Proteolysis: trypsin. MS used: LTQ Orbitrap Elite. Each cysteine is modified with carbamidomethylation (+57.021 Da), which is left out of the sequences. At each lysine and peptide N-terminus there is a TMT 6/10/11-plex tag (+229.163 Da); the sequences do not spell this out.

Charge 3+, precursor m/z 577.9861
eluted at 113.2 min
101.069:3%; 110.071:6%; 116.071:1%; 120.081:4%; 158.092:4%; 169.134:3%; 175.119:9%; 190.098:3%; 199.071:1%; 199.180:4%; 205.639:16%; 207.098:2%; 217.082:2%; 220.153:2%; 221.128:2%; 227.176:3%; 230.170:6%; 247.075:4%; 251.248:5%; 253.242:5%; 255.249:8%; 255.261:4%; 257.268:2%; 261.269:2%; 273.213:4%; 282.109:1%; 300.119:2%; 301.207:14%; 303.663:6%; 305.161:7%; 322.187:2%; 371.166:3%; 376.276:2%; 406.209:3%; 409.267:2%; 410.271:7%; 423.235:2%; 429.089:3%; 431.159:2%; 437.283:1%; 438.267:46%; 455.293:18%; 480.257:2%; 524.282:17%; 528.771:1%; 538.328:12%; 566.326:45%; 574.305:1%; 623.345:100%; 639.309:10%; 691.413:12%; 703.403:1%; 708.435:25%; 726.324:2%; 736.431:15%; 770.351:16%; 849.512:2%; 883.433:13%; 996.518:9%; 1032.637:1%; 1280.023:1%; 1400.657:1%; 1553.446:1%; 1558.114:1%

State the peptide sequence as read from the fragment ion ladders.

The precursor sits at m/z 577.9861 with charge 3+, so the neutral mass is 1730.936 Da.

y ladder (C-terminus first), start = water + proton (19.018):
y1 175.119: +156.101 = R
y2 322.187: +147.068 = F
y3 423.235: +101.048 = T
y4 524.282: +101.047 = T
y5 639.309: +115.027 = D
y6 770.351: +131.042 = M
y7 883.433: +113.082 = L/I
y8 996.518: +113.085 = L/I
Gap from the last y ion to MH+: 735.43 = an unread stretch

We read the b series from the N-terminus, starting from a proton (1.007):
b1 301.207: +300.200 = A with the terminal +229.16
b2 438.267: +137.060 = H
b3 566.326: +128.059 = Q
b4 623.345: +57.019 = G
b5 736.431: +113.086 = L/I
b6 849.512: +113.081 = L/I

The peptide AHQGLLLMDTTFR is the match, with a theoretical mass of 1730.934 Da. The steps do not tell L from I, so the letters chosen there are not shown by the ladders.

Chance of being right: 99%
Fragment ions: 101.069 -> imm(Q), 110.071 -> imm(H), 120.081 -> imm(F), 158.092 -> y1-NH3, 175.119 -> y1, 199.071 -> int. DT-H2O, 199.180 -> int. LL-CO, 217.082 -> int. DT, 227.176 -> int. LL, 230.170 -> cleaved tag, 247.075 -> int. MD, 273.213 -> a1, 301.207 -> b1, 303.663 -> b4-NH3^2+, 305.161 -> y2-NH3, 322.187 -> y2, 406.209 -> y3-NH3, 410.271 -> a2, 423.235 -> y3, 438.267 -> b2, 524.282 -> y4, 538.328 -> a3, 566.326 -> b3, 623.345 -> b4, 639.309 -> y5, 708.435 -> a5, 736.431 -> b5, 770.351 -> y6, 849.512 -> b6, 883.433 -> y7, 996.518 -> y8